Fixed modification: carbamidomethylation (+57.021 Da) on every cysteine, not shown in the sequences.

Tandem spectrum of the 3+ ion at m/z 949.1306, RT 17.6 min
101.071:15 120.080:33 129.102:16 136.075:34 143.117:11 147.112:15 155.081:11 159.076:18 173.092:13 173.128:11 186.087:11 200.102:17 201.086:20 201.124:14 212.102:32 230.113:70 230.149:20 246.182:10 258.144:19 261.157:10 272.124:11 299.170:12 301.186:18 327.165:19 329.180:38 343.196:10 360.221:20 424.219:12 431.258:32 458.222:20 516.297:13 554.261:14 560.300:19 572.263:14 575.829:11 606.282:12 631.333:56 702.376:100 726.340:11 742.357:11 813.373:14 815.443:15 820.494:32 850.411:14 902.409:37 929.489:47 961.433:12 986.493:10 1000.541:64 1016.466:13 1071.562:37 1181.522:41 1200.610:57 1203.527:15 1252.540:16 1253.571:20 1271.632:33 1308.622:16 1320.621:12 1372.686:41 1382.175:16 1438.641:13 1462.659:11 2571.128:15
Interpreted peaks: 147.112 [y(1)] | 246.182 [y(2)] | 360.221 [y(3)] | 431.258 [y(4)] | 560.300 [y(5)] | 631.333 [y(6)] | 702.376 [y(7)] | 815.443 [y(8)] | 929.489 [y(9)] | 1000.541 [y(10)] | 1071.562 [y(11)] | 1200.610 [y(12)] | 1271.632 [y(13)] | 1372.686 [y(14)] | 1308.622 [y(27)^2+] | 159.076 [b(2)] | 230.113 [b(3)] | 329.180 [b(4)] | 458.222 [b(5)] | 902.409 [b(10)] | 1203.527 [b(13)] | 129.102 [y(1)-H2O] | 343.196 [y(3)-NH3] | 212.102 [b(3)-H2O] | 813.373 [b(9)-H2O] | 301.186 [a(4)] | 155.081 [int(AT-H2O)] | 173.092 [int(AT)] | 186.087 [int(GQ)] | 200.102 [int(QA)] | 201.086 [int(AE)] | 272.124 [int(AEA)] | 299.170 [int(ANI)] | 101.071 [immonium Q]
Candidates, best first:
#1 SAAVESTGQATAEAQATAEAANIAAEANVK (confidence 0.99)
Theoretical neutral mass: 2844.3737 Da
Error: -1.3 ppm
Intensity explained: 66%
Bond coverage: 20 of 29
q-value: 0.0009
From protein: Major vault protein alpha (mvpA, P34118)
Residues: 687-716
Organism: Dictyostelium discoideum
Precursor neutral mass: 2844.370 Da

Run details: Species listed for the study: Dictyostelium discoideum and Salmonella enterica subsp. enterica serovar Typhimurium str. 14028S. The sample: fraction: gel slice 3. Digestion enzyme: trypsin. These are HCD spectra acquired on Q Exactive.